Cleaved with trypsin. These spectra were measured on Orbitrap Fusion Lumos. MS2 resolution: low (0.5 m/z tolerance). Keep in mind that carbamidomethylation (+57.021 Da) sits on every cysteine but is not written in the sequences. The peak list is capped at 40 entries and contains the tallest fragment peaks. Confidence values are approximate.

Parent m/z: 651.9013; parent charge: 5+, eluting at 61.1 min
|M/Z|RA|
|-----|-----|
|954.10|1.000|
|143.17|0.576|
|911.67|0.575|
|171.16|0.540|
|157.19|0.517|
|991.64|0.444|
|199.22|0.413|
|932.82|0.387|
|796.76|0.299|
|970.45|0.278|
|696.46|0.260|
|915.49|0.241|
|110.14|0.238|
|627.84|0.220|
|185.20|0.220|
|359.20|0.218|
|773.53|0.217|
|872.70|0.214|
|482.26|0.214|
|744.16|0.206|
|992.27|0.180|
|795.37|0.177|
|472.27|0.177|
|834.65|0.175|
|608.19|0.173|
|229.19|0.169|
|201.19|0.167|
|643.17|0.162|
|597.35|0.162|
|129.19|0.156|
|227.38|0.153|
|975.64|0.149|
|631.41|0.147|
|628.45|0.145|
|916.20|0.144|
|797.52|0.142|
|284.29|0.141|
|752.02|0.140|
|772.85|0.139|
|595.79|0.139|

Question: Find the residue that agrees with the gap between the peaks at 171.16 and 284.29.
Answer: Observed difference: 113.13. Matching residue: leucine or isoleucine (L/I). Residue mass: 113.08.

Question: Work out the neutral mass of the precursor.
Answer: 3254.470 Da; that is (m/z − 1.00728) times 5.

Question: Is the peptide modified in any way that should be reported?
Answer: Yes, record oxidation on M25.

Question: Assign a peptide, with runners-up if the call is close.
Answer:
1. VAILDENIAHDDKPGLYHHEEYVDM(+15.99)CR: firm, 99%

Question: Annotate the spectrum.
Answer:
110.14	Imm-H
143.17	a2
157.19	y1-H2O
171.16	b2
199.22	b4++
284.29	b3
482.26	y3
597.35	y4
608.19	y14+++
627.84	y9++
696.46	y5 or y10++
795.37	b15++
834.65	y12++ or y20+++
872.70	y21+++
911.67	y14++
932.82	b17++
954.10	y23+++
970.45	y7-H2O
975.64	y15++
991.64	y24+++

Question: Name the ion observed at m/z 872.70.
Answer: The signal at m/z 872.70 corresponds to y21+++, namely the last 21 residues (NIAHDDKPGLYHHEEYVDMCR), charge 3+.

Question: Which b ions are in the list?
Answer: b2, b3, b4, b15 and b17.

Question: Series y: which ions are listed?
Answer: y3, y4, y9, y14, y15, y21, y23 and y24.